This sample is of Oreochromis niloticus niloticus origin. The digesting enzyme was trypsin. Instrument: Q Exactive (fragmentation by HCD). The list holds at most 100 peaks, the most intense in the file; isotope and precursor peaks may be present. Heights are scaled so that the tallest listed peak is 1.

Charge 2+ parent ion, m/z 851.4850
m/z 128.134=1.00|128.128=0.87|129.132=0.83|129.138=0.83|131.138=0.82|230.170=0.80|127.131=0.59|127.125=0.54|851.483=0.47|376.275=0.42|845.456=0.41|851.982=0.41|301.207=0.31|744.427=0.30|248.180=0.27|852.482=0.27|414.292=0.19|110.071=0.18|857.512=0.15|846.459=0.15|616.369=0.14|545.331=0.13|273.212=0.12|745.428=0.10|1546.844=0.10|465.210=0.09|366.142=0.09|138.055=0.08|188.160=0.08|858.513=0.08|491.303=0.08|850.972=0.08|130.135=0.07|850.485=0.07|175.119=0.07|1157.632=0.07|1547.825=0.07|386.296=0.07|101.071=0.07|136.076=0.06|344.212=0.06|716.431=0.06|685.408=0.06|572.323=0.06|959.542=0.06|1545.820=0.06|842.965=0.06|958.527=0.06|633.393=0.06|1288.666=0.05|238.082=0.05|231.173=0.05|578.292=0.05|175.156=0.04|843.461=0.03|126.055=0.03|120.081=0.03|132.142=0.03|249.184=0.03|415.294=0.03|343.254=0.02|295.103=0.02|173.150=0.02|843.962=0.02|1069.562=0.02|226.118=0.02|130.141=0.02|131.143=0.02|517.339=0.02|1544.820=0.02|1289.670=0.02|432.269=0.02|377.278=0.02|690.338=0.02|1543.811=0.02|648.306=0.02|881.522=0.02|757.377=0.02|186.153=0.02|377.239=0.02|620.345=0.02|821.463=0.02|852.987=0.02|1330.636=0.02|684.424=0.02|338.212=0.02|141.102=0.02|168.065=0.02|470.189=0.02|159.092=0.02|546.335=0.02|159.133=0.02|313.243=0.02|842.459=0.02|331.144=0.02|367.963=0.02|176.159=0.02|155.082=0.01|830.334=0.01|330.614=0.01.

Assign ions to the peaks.
128.134 -> tag reporter; 128.128 -> tag reporter; 129.132 -> tag reporter; 129.138 -> tag reporter; 131.138 -> tag reporter; 230.170 -> whole tag; 127.131 -> tag reporter; 127.125 -> tag reporter; 851.483 -> prec 2+; 376.275 -> y1; 845.456 -> y5; 851.982 -> prec 2+ M+1; 301.207 -> b1; 744.427 -> b5; 852.482 -> prec 2+ M+2; 414.292 -> b2; 857.512 -> b6; 846.459 -> y5 M+1; 616.369 -> b4; 545.331 -> b3; 273.212 -> a1; 745.428 -> b5 M+1; 858.513 -> b6 M+1; 491.303 -> y2; 130.135 -> tag reporter; 1157.632 -> y8; 386.296 -> a2; 101.071 -> Q immonium; 716.431 -> a5; 842.965 -> prec-NH3 2+; 1288.666 -> y9; 231.173 -> whole tag M+1; 843.461 -> prec-NH3 2+ M+1; 132.142 -> tag reporter M+1; 415.294 -> b2 M+1; 843.962 -> prec-NH3 2+ M+2; 1069.562 -> y7-NH3; 226.118 -> int. PQ; 130.141 -> tag reporter; 131.143 -> tag reporter; 517.339 -> a3; 1289.670 -> y9 M+1; 377.278 -> y1 M+1; 620.345 -> y3; 852.987 -> prec 2+ M+3; 470.189 -> int. PQED; 546.335 -> b3 M+1; 331.144 -> int. MAQ

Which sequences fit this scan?
[+229.1629]-AIMAQLPQEDK[+229.1629] (0.99)

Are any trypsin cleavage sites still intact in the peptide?
It has none.

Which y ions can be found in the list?
y1, y2, y3, y5, y8 and y9.